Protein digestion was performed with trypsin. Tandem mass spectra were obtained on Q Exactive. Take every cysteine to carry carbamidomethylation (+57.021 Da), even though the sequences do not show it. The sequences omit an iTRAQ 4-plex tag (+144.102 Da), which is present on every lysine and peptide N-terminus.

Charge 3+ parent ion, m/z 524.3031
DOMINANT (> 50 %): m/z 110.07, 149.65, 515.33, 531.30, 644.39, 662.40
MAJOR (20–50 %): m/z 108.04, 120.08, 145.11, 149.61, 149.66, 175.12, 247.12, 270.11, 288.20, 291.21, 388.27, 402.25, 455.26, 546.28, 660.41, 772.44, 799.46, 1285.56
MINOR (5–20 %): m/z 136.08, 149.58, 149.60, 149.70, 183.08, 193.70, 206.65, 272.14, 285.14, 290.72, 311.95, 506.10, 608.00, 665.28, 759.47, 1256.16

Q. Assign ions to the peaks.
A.
ion	m/z
y1 +R	175.12
y4 +LGG	402.25
y5 +L	515.33
y6 +F	662.40
y7 +H	799.46
b3 +WSL	531.30
b4 +L	644.39
b5 +Q	772.44
b6²⁺ +H	455.26
y3-NH3	272.14
int(HF)	285.14
imm H	110.07
imm F	120.08
intact tag	145.11

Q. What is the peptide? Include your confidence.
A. WSLLQHFLLGGR - 0.99

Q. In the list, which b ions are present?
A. b3, b4, b5 and b6.